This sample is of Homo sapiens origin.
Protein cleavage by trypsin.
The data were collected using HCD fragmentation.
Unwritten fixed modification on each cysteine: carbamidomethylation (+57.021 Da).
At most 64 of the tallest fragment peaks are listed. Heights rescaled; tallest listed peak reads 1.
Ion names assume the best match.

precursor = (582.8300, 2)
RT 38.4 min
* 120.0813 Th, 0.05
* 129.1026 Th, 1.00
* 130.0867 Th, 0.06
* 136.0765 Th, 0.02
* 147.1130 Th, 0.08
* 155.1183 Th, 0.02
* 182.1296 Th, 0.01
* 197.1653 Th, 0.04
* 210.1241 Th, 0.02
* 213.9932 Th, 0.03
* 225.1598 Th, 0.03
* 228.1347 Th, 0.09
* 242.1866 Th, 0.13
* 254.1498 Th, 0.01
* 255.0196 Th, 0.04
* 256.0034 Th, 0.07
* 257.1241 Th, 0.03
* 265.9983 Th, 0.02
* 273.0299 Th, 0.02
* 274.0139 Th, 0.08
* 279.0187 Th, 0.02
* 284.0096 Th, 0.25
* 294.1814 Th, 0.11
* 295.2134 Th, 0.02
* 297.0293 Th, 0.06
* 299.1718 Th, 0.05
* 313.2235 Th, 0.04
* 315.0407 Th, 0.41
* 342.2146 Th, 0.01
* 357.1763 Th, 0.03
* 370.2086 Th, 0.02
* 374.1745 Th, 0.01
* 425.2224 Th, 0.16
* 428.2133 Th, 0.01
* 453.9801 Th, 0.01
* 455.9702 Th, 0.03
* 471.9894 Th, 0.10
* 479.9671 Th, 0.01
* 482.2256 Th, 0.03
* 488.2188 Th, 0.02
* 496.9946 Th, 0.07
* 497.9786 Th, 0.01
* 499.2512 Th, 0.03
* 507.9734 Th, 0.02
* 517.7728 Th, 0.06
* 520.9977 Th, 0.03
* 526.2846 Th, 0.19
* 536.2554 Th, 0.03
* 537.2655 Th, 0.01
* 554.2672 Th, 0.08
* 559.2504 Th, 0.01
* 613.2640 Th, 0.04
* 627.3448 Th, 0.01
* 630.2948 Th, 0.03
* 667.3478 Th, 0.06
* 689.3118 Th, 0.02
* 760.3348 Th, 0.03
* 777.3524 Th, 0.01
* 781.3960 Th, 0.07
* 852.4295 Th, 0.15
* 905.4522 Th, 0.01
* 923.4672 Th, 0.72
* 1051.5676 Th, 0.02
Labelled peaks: y1 at 147.1130; y2 at 294.1814; y3 at 425.2224; y4 at 554.2672; y5 at 667.3478; y6 at 781.3960; y7 at 852.4295; y8 at 923.4672; y9 at 1051.5676; y9++ at 526.2846; b2 at 242.1866; b3 at 313.2235; y1-H2O at 129.1026; y1-NH3 at 130.0867; y4-H2O at 536.2554; y8-H2O at 905.4522; y9-NH3++ at 517.7728; b2-NH3 at 225.1598; b3-H2O at 295.2134; internal NL at 228.1347; internal AAN at 257.1241; internal ANL at 299.1718; internal NLE at 357.1763; internal AANL at 370.2086; internal LEM at 374.1745; internal ANLE at 428.2133; internal NLEM at 488.2188; immonium F at 120.0813
Best candidate: LKAANLEMFK (confidence 0.90)
Calculated monoisotopic mass: 1163.6373 Da
Error: +7.0 ppm
Share of listed intensity explained: 67%
Backbone bonds with an ion: 9 of 9
Source protein: Transcriptional repressor p66-beta (GATAD2B, Q8WXI9)
Position in protein: 146-155
Species: Homo sapiens
Observed mass: 1163.645 Da
Order taken from the database: none